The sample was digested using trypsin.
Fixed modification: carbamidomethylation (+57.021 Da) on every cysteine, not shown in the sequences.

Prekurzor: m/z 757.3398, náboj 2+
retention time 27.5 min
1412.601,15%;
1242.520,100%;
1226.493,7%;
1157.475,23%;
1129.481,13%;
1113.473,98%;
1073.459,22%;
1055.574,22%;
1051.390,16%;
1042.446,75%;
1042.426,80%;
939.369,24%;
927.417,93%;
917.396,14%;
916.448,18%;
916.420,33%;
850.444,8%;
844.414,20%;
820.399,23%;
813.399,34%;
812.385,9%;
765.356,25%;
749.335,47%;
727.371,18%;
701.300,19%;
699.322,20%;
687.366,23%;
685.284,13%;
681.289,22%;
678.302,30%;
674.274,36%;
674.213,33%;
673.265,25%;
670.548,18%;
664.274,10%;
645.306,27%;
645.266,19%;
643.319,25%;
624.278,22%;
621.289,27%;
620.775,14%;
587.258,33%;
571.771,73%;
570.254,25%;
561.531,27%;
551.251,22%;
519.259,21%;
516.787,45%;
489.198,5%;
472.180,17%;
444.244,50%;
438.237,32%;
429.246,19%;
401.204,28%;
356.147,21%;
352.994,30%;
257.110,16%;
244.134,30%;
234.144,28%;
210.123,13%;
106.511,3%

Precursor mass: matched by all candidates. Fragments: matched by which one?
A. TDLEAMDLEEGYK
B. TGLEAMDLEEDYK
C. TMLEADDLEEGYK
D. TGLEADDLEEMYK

D, which is TGLEADDLEEMYK.

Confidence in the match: 99%
Marked peaks:
ion	m/z
b4	401.204
y4	570.254
b6	587.258
y11++	678.302
y5-H2O	681.289
y6	812.385
y7	927.417
y8	1042.446
b10	1073.459
y9	1113.473
y10	1242.520
y12	1412.601